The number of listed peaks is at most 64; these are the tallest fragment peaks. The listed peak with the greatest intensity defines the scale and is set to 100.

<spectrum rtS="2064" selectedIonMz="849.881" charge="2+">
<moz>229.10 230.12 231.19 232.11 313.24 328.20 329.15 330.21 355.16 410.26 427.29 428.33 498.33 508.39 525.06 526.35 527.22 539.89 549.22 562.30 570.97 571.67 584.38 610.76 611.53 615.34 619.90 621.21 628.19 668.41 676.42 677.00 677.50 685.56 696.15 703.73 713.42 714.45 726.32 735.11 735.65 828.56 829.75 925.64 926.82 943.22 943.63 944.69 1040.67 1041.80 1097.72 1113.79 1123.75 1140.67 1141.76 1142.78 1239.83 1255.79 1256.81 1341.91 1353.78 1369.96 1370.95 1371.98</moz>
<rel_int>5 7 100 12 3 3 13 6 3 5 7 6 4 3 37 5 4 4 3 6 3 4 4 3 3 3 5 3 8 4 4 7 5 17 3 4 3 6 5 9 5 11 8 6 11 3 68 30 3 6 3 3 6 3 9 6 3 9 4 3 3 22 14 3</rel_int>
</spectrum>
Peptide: NDVVREDDPTNNVPD
Probability: 99%
Mods: none; Bonds covered: 11 of 14; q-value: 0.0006; Measured neutral mass: 1697.747 Da
Annotation:
230.12  b2
231.19  y2
329.15  b3
410.26  b4-H2O
427.29  y4-NH3
584.38  b5
685.56  a6 or b12 2+
713.42  b6
735.11  b13 2+
828.56  b7
925.64  b8-H2O
943.63  b8
944.69  b8 isotope
1040.67  b9
1097.72  y10-H2O
1113.79  a10
1123.75  b10-H2O
1141.76  b10
1142.78  b10 isotope
1255.79  b11
1256.81  b11 isotope
1353.78  y12-NH3
1369.96  b12

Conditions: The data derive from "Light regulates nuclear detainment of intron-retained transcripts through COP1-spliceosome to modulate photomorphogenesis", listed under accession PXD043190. The sample was sourced from Arabidopsis thaliana. Recorded for this sample: genotype: DCS4 overexpression (Flag tag); treatment: immunoprecipitation bait DCS4 (Flag tag). The protein sample was treated with trypsin for digestion. MS instrument: Orbitrap Fusion | fragmentation: HCD. The fragment scans are low resolution (about ±0.5 m/z).